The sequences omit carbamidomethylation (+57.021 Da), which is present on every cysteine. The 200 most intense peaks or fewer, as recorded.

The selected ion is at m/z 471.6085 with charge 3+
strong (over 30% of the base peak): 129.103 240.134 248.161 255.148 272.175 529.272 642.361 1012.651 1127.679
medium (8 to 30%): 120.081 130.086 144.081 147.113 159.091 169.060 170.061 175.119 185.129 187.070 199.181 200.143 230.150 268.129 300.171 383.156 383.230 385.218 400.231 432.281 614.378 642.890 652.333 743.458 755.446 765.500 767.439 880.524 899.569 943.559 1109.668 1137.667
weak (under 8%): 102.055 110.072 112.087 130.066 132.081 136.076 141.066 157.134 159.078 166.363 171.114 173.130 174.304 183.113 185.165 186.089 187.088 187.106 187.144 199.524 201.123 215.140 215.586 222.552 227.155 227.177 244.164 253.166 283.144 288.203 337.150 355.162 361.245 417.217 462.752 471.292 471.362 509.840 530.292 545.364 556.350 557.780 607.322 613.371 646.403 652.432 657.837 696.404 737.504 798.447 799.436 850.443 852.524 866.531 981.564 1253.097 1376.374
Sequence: EGVDLRPTIAITK
Reliability: 0.99
Mods: none
Molecular formula: C62H109N17O20
Monoisotopic mass: 1411.8035 Da
Precursor mass error: +0.1 ppm
Explained intensity: 42%
Species: Sordaria macrospora
Observed mass: 1411.804 Da
Annotated peaks:
  147.113 y_1
  248.161 y_2
  361.245 y_3
  432.281 y_4
  545.364 y_5
  646.403 y_6
  743.458 y_7
  899.569 y_8
  1012.651 y_9
  1127.679 y_10
  187.070 b_2
  129.103 y_1-H2O
  130.086 y_1-NH3
  230.150 y_2-H2O
  1109.668 y_10-H2O
  169.060 b_2-H2O
  268.129 b_3-H2O
  383.156 b_4-H2O
  652.333 b_6-H2O
  850.443 b_8-H2O
  102.055 a_1
  159.078 a_2
  383.230 int. PTIA
  385.218 int. DLR
  112.087 R-NH3 immonium

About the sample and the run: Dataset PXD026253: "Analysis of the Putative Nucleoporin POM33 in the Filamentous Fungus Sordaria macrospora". The sample comes from Sordaria macrospora. The sample: material: mycelium; medium: biomalt maize medium (BMM), liquid; time: 3 days growth; extract: anti-TagRFP-T pulldown, in-gel tryptic digest. Digest: trypsin. Which instrument? Q Exactive HF. These are deconvoluted peaks, so an ion of higher charge, the precursor included, can appear at its 1+ m/z.